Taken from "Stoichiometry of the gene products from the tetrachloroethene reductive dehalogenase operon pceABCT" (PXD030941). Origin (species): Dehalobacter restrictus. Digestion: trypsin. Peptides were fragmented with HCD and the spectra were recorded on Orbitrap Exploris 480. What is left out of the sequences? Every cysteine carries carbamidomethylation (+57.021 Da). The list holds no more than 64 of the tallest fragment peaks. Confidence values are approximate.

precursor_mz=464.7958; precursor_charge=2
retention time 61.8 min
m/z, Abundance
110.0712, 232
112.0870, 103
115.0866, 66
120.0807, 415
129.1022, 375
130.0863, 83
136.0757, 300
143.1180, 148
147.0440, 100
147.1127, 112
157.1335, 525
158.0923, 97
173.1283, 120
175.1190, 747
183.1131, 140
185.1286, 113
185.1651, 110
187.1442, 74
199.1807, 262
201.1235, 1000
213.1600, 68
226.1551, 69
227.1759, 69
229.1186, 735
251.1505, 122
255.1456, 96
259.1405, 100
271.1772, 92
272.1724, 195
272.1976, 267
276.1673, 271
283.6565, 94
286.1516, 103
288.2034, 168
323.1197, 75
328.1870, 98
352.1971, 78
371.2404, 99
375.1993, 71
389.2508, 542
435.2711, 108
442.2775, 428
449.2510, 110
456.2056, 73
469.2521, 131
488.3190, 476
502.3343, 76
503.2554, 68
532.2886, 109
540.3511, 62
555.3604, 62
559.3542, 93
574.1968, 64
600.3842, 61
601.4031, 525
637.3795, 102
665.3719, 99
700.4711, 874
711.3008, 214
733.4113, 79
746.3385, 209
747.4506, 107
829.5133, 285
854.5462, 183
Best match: VEVISILR
Estimated confidence: very strong, 99%
Monoisotopic mass: 927.5753 Da; Intensity explained: 40%; Source protein: ATP-binding cassette domain-containing protein (GQ588_01740, A0A857DG44); Residues: 177-184; Order not fixed by the main ion series: S5-I6
Ions assigned: a2 = 201.12 | y6 = 700.47 | y1 = 175.12 | b2 = 229.12 | y5 = 601.40 | y4 = 488.32 | y7 = 829.51 | y2 = 288.20 | immonium R-17 = 112.09 | b3 = 328.19 | y1-17 = 158.09 | y2-17 = 271.18